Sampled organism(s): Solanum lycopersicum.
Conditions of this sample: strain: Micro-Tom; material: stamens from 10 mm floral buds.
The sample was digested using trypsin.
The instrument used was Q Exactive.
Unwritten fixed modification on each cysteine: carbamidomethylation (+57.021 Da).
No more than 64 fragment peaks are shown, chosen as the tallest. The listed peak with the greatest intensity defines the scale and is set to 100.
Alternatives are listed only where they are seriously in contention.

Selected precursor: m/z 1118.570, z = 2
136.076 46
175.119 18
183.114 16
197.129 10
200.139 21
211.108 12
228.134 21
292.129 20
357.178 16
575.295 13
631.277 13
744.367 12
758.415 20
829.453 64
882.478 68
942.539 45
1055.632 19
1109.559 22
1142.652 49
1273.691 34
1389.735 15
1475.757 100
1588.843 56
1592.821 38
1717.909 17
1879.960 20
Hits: {"QVEYQLSDMSLLANENLLR": "confident"}
Formula: C96H158N26O33S
Bonds covered: 11 of 18
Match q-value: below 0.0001
Order not fixed by the main ion series: Q1-V2, Y4-Q5, S7-D8, N14-L18
Fragment matches:
- 175.119: y1 +R
- 758.415: y6
- 829.453: y7 +A
- 942.539: y8 +L
- 1055.632: y9 +L
- 1142.652: y10 +S
- 1273.691: y11 +M
- 1475.757: y13 +SD
- 1588.843: y14 +L
- 1879.960: y16 +YQ
- 228.134: b2 +QV
- 357.178: b3 +E
- 211.108: b2-NH3
- 631.277: b5-NH3
- 744.367: b6-NH3
- 200.139: a2
- 1109.559: prec-H2O++
- 292.129: int YQ
- 136.076: Y immonium